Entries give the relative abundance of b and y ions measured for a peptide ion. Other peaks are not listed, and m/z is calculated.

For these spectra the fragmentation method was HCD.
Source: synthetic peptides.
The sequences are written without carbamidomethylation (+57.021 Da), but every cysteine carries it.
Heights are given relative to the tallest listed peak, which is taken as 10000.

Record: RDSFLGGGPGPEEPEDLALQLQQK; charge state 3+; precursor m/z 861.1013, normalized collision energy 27
1937.9240 [60] b19
1824.8398 [176] b18
1753.8027 [134] b17
1694.8595 [163] y15
1640.7188 [240] b16
1637.8381 [276] y14
1540.7853 [211] y13
1525.6918 [193] b15
1411.7427 [790] y12
1299.5964 [6768] b13
1282.7002 [8496] y11
1218.0955 [95] b23(2+)
1185.6473 [865] y10
1170.5538 [2198] b12
1154.0662 [100] b22(2+)
1090.0370 [441] b21(2+)
1056.6047 [1901] y9
1038.5341 [169] y20(2+)
1033.4949 [555] b20(2+)
981.9920 [421] y19(2+)
969.4656 [482] b19(2+)
953.4813 [221] y18(2+)
944.4584 [6968] b10
941.5778 [1787] y8
924.9705 [811] y17(2+)
912.9236 [1986] b18(2+)
896.4598 [2793] y16(2+)
887.4370 [816] b9
877.4050 [1567] b17(2+)
828.4938 [5552] y7
820.8630 [2090] b16(2+)
819.4227 [1919] y14(2+)
790.3842 [9238] b8
763.3495 [489] b15(2+)
757.4567 [5229] y6
733.3628 [2607] b7
706.3750 [406] y12(2+)
698.8282 [293] b14(2+)
676.3413 [1725] b6
650.3018 [3120] b13(2+)
644.3726 [4373] y5
641.8537 [10000] y11(2+)
619.3198 [5278] b5
585.7805 [2462] b12(2+)
521.2593 [552] b11(2+)
516.3140 [4141] y4
506.2358 [1547] b4
472.7329 [674] b10(2+)
471.2926 [103] y8(2+)
444.2221 [366] b9(2+)
414.7505 [117] y7(2+)
403.2299 [2280] y3
395.6957 [397] b8(2+)
379.2320 [224] y6(2+)
367.1850 [185] b7(2+)
359.1674 [347] b3
338.6743 [67] b6(2+)
275.1714 [1599] y2
272.1353 [348] b2
147.1128 [1002] y1

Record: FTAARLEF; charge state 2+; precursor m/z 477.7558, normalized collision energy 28
807.4359 [4392] y7
789.4254 [869] b7
706.3882 [10000] y6
660.3828 [305] b6
635.3511 [1815] y5
564.3140 [342] y4
547.2987 [340] b5
408.2129 [45] y3
404.2216 [48] y7(2+)
391.1976 [21] b4
353.6978 [35] y6(2+)
330.6950 [24] b6(2+)
320.1605 [25] b3
318.1792 [18] y5(2+)
295.1288 [31] y2
274.1530 [31] b5(2+)
249.1234 [1282] b2
166.0863 [898] y1

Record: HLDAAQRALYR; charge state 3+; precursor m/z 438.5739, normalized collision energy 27
588.8278 [10000] y10(2+)
570.3015 [332] b10(2+)
532.2858 [9932] y9(2+)
522.3035 [532] y4
508.2514 [338] b5
488.7698 [539] b9(2+)
474.7723 [4163] y8(2+)
451.2664 [271] y3
437.2143 [275] b4
432.2278 [253] b8(2+)
396.7092 [202] b7(2+)
366.1772 [448] b3
338.1823 [199] y2
251.1503 [2305] b2
175.1190 [738] y1

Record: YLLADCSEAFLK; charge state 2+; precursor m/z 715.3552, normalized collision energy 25
1266.6399 [391] y11
1170.5135 [500] b10
1153.5558 [10000] y10
1040.4717 [8560] y9
1023.4452 [338] b9
969.4346 [5767] y8
952.4081 [123] b8
854.4077 [1824] y7
694.3770 [964] y6
633.8235 [716] y11(2+)
607.3450 [383] y5
577.2816 [3499] y10(2+)
576.3028 [290] b5
520.7395 [291] y9(2+)
485.2209 [149] y8(2+)
478.3024 [674] y4
461.2758 [628] b4
407.2653 [850] y3
390.2387 [2455] b3
277.1547 [8682] b2
260.1969 [1371] y2
147.1128 [807] y1

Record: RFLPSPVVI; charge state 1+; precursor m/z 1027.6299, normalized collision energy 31
896.5353 [10000] b8
797.4669 [2637] b7
611.3763 [7529] y6
601.3456 [6133] b5
427.2915 [6060] y4
417.2609 [4548] b3
304.1768 [2688] b2
231.1703 [2146] y2

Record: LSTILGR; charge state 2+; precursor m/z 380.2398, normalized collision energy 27
646.3882 [9575] y6
559.3562 [10000] y5
458.3085 [4480] y4
415.2551 [134] b4
345.2245 [7173] y3
302.1711 [370] b3
280.1818 [213] y5(2+)
232.1404 [1635] y2
229.6579 [648] y4(2+)
201.1234 [2245] b2
175.1190 [696] y1

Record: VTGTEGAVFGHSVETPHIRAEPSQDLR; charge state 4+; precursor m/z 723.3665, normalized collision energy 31
1173.6011 [479] y21(2+)
1138.0825 [575] y20(2+)
1088.5483 [2881] y19(2+)
1088.5427 [2881] b21(2+)
1015.0141 [2761] y18(2+)
986.5034 [1177] y17(2+)
931.1301 [2117] y26(3+)
917.9739 [2815] y16(2+)
897.4476 [5835] y25(3+)
878.4404 [1464] y24(3+)
874.4579 [1234] y15(2+)
844.7578 [1346] y23(3+)
844.4159 [326] y7
824.9237 [1161] y14(2+)
801.7437 [2896] y22(3+)
782.7365 [700] y21(3+)
760.4024 [1530] y13(2+)
759.0574 [1138] y20(3+)
726.0347 [1147] y19(3+)
726.0309 [1147] b21(3+)
715.3734 [1652] y6
715.3621 [1652] b8
709.8786 [1028] y12(2+)
686.3306 [342] b14(2+)
677.0118 [442] y18(3+)
661.3522 [457] y11(2+)
659.3376 [680] b19(3+)
658.0047 [739] y17(3+)
616.2937 [458] b7
507.2707 [225] y13(3+)
488.2351 [324] b5
458.2302 [183] y8(2+)
359.1925 [325] b4
288.2030 [10000] y2
258.1448 [237] b3
201.1234 [5435] b2
175.1190 [1914] y1

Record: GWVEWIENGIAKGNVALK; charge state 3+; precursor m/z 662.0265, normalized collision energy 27
1213.6899 [387] y12
1084.6473 [381] y11
870.9858 [7964] y16(2+)
827.4229 [273] b15(2+)
821.4516 [10000] y15(2+)
800.4988 [609] y8
756.9303 [7905] y14(2+)
729.4617 [280] y7
663.8906 [3875] y13(2+)
658.2984 [342] b5
607.3486 [1591] y12(2+)
601.3668 [572] y6
544.3453 [195] y5
542.8273 [1003] y11(2+)
472.2191 [459] b4
343.1765 [1177] b3
331.2340 [313] y3
260.1969 [368] y2
244.1080 [6729] b2
147.1128 [515] y1